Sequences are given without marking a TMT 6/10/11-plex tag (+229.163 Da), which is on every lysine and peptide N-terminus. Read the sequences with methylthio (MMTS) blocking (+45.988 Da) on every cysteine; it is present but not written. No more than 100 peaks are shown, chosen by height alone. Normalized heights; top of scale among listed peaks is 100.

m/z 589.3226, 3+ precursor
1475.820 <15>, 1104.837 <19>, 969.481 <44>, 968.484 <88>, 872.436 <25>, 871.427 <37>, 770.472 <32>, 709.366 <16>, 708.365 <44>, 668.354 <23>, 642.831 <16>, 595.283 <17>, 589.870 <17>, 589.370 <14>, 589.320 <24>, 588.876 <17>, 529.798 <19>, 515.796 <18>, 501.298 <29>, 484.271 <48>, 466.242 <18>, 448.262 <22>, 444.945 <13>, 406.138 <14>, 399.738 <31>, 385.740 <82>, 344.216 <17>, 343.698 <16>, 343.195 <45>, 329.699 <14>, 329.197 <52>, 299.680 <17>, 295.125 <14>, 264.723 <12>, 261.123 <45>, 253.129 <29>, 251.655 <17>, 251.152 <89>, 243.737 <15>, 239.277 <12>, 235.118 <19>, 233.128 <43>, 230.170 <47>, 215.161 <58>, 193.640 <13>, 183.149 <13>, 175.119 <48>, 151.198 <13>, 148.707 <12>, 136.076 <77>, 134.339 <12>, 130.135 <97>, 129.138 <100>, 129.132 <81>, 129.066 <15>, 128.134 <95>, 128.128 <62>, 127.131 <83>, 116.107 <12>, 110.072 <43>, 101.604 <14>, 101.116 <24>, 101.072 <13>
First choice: RDPSLPYLEQYR
Estimated probability: 0.99
Chemical formula: C77[13C]4H125N20[15N]O23
Theoretical neutral mass: 1764.9362 Da
Precursor mass error: +5.5 ppm
Intensity explained: 69%
Residues the ladder does not order: Q10-Y11
Ion assignments:
101.072 imm Q
127.131 tag reporter
128.128 tag reporter
128.134 tag reporter
129.132 tag reporter
129.138 tag reporter
130.135 tag reporter
136.076 imm Y
175.119 y1
193.640 b1++
230.170 tag ion
233.128 internal-PY-CO
251.152 b2++
251.655 b2++ iso1
261.123 internal-PY
299.680 b3++
343.195 b4++
343.698 b4++ iso1
399.738 b5++
448.262 b6++
466.242 y3
484.271 b2-NH3
501.298 b2
529.798 b7++
589.320 prec+++
595.283 y4
668.354 b4-NH3
708.365 y5
709.366 y5 iso1
871.427 y6
872.436 y6 iso1
968.484 y7
969.481 y7 iso1

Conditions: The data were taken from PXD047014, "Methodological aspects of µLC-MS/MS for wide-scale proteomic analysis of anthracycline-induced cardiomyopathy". Material from Oryctolagus cuniculus was analysed. Sample conditions: strain: New Zealand White; material: left ventricular myocardium; tmt channels: daunorubicin-treated and saline control, 3 animals each. Proteins were proteolysed with trypsin. Which instrument and fragmentation? Q Exactive and HCD.